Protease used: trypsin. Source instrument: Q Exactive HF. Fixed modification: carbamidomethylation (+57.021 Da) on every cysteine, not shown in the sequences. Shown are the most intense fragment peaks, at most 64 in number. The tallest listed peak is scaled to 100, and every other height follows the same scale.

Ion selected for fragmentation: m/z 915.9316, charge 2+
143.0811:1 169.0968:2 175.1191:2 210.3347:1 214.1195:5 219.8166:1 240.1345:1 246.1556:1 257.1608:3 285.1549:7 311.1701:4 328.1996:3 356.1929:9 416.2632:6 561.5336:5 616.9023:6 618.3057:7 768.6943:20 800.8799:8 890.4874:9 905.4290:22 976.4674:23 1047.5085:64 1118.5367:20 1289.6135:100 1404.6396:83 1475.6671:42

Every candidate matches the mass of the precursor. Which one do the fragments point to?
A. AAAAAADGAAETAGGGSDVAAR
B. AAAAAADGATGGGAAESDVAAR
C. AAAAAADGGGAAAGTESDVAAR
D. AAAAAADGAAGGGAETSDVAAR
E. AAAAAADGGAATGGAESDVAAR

Option C. Looking at matched b and y ions, we get 10 for A, 10 for B, 14 for C, 11 for D and 10 for E.

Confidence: firm
Fragment assignments:
175.12,y1
246.16,y2
416.26,y4
905.43,y9
976.47,y10
1047.51,y11
1118.54,y12
1289.61,y15
1404.64,y16
1475.67,y17
143.08,b2
214.12,b3
285.15,b4
356.19,b5
257.16,a4
328.20,a5